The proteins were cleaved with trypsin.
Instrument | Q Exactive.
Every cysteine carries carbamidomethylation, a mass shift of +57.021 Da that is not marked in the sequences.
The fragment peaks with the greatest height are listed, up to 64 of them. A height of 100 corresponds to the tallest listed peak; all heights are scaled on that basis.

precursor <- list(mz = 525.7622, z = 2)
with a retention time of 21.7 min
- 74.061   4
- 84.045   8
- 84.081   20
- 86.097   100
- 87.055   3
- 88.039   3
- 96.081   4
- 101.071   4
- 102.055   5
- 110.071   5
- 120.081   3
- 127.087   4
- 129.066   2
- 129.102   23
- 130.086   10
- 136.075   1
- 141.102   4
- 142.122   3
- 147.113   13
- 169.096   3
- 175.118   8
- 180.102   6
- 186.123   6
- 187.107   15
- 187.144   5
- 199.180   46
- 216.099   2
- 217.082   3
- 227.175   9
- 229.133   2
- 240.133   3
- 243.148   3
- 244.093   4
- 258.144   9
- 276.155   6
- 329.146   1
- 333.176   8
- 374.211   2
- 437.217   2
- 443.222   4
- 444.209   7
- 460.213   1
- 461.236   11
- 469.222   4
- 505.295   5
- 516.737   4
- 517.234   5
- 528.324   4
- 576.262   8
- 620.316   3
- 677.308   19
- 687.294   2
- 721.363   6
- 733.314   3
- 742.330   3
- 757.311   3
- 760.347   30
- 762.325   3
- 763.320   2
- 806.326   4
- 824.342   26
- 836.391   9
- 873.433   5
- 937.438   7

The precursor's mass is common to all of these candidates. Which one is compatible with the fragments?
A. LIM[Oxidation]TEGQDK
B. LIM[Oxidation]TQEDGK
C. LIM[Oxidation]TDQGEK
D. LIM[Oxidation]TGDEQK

Best fit: C

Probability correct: 99%
Fragment matches: immonium L/I 86.097, a2 199.180, y7-CH4SO 760.347, y7 824.342, y1-H2O 129.102, immonium K-NH3 84.081, y6 677.308, y1 147.113, y4 461.236, y1-NH3 130.086, y2-H2O 258.144, b2 227.175, immonium E-H2O 84.045, y3 333.176, y5 576.262, y4-NH3 444.209, y8 937.438, y2 276.155, y8-CH4SO 873.433, immonium E 102.055, immonium Q 101.071, y7-H2O 806.326, y8++ 469.222, y4-H2O 443.222, immonium T 74.061, DQ internal 244.093, TD internal 217.082, immonium D 88.039, b3 374.211, y8-CH4SO++ 437.217, DQ-CO internal 216.099, y8-H2O++ 460.213